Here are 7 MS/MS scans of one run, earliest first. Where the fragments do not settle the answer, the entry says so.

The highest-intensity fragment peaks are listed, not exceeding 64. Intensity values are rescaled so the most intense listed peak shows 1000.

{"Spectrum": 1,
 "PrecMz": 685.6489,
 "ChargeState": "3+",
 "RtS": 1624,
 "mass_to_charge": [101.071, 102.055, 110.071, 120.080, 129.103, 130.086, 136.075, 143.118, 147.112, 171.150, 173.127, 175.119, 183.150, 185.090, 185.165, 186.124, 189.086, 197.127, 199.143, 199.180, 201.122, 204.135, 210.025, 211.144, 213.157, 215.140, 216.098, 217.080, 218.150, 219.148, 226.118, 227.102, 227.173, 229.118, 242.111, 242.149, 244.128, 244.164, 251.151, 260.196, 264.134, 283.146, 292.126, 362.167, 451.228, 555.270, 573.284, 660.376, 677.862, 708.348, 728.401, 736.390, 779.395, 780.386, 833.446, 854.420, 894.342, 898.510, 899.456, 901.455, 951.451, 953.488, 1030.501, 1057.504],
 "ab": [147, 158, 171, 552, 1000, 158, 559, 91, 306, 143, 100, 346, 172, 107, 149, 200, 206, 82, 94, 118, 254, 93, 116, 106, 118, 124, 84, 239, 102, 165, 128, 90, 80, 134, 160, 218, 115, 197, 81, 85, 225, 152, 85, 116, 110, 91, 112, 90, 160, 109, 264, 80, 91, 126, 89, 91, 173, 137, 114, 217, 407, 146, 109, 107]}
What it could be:
1. SETKM[Oxidation]EDGPIGGEFEDVAK, probability 85%
Calculated monoisotopic mass: 2053.9150 Da; Precursor error: +4.8 ppm; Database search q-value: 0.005
Annotation: 147.112 y1; 218.150 y2; 708.348 y6; 951.451 y9; 217.080 b2; 894.342 b8; 129.103 y1-18; 130.086 y1-17; 201.122 y2-17; 189.086 a2; 102.055 Imm-E; 120.080 Imm-F

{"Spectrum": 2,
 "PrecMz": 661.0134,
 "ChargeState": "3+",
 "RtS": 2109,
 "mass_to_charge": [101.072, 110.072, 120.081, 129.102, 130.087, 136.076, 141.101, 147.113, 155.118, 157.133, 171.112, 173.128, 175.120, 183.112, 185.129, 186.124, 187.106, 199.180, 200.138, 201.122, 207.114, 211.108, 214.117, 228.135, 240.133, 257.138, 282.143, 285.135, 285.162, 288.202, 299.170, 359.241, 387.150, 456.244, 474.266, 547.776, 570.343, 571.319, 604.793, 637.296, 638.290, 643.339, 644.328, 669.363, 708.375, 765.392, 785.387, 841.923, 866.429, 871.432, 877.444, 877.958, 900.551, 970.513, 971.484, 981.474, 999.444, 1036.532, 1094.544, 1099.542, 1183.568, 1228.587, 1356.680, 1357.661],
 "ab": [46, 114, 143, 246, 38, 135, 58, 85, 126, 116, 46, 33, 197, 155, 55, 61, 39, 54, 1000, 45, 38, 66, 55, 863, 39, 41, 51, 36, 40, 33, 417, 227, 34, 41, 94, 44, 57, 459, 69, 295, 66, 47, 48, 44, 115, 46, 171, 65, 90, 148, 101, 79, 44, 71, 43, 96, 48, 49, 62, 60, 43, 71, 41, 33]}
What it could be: not identified

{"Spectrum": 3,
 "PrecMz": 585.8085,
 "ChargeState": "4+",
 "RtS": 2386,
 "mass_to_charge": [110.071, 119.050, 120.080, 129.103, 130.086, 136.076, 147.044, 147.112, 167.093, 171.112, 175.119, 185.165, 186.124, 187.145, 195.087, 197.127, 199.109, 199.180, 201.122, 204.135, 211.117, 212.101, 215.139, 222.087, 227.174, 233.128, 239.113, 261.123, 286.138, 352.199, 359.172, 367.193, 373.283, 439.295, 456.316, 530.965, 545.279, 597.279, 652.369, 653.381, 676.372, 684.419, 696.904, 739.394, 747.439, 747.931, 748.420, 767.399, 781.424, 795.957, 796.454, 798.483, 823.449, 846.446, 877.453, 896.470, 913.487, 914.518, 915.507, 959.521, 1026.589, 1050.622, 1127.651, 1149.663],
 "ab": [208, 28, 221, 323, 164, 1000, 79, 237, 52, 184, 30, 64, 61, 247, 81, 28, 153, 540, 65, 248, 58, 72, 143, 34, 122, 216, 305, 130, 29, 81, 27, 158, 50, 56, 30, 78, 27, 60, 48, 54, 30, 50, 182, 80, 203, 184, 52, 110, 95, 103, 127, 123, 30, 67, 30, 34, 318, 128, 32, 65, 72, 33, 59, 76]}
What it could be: no confident match

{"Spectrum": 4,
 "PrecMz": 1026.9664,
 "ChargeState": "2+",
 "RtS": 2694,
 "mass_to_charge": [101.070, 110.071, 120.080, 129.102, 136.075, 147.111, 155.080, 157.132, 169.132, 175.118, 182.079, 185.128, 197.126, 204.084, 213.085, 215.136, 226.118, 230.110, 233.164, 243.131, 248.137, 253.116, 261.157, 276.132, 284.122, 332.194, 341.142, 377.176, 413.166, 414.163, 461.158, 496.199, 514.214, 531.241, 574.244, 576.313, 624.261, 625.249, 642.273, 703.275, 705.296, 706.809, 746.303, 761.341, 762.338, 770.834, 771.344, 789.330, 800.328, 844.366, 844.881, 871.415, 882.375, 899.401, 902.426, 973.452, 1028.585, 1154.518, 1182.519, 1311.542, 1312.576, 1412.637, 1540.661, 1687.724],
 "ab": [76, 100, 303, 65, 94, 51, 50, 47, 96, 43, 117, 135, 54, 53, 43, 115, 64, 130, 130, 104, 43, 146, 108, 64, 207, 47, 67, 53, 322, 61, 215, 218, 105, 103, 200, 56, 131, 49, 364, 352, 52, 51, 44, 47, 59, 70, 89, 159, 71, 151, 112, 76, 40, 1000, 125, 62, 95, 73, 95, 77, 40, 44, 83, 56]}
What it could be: not identified

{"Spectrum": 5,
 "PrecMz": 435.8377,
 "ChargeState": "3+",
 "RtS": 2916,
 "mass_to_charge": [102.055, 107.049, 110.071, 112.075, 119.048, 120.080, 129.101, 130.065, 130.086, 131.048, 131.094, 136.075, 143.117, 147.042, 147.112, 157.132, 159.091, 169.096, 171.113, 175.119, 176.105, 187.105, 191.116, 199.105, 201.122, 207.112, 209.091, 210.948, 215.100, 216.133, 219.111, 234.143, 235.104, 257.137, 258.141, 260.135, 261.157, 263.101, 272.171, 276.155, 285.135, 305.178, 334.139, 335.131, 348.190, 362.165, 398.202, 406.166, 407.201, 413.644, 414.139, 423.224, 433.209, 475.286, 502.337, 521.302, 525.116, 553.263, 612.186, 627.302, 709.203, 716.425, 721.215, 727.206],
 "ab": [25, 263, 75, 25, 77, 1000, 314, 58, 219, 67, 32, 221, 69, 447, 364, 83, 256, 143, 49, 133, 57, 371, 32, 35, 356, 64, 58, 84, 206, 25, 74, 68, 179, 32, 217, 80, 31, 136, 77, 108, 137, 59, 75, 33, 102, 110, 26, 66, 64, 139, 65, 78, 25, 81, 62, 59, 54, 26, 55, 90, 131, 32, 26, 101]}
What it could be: no reliable match

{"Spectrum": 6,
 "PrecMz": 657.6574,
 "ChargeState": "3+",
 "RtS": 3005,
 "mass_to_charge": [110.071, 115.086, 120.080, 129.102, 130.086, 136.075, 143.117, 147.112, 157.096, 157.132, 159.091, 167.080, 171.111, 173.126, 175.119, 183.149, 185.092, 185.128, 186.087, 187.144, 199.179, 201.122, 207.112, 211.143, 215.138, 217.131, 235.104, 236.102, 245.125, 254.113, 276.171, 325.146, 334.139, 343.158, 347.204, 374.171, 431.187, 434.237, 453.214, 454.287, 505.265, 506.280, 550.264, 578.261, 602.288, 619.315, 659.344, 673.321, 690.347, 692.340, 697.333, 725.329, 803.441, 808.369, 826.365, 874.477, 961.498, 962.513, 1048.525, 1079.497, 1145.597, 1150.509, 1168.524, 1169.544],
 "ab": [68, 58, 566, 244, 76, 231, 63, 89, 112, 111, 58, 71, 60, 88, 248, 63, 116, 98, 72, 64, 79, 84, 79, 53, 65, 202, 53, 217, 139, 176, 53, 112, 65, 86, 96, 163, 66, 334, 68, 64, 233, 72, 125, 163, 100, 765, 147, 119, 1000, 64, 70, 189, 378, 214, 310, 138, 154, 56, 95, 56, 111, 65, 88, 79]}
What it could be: unidentified

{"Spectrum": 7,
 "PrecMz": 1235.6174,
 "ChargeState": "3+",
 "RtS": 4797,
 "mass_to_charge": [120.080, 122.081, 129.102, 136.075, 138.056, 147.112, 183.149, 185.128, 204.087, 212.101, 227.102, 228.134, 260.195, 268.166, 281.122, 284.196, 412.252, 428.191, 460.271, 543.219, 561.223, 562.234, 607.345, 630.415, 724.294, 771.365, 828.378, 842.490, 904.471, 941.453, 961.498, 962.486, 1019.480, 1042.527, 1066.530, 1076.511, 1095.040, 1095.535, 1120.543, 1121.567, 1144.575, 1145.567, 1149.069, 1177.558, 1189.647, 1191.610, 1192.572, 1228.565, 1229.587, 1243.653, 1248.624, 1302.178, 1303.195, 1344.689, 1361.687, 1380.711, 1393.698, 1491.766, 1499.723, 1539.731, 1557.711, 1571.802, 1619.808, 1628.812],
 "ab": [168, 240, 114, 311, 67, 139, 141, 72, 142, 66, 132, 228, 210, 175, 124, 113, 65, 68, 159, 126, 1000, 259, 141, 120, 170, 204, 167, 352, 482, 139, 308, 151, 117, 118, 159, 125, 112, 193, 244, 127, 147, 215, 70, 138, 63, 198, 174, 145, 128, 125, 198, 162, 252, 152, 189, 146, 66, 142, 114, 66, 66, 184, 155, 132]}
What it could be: no reliable match

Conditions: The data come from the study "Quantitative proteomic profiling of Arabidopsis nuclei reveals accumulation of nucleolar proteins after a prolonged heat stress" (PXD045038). The sample is from Arabidopsis thaliana. The study asks how heat stress changes the nuclear proteome of Arabidopsis seedlings. Nuclei were isolated from 15-day-old Col-0 seedlings at 22 °C, after 37 °C for 4 h or 24 h, and after 24 h recovery at 22 °C, with three biological replicates each, and analysed by label-free quantification. Recorded for this sample: strain: Col-0; material: seedling nuclei; time: 15-day-old seedlings; medium: MS medium with 1% sucrose; extract: nuclear protein extract. Enzymatic digestion was performed using trypsin. Acquisition was done on Q Exactive Plus.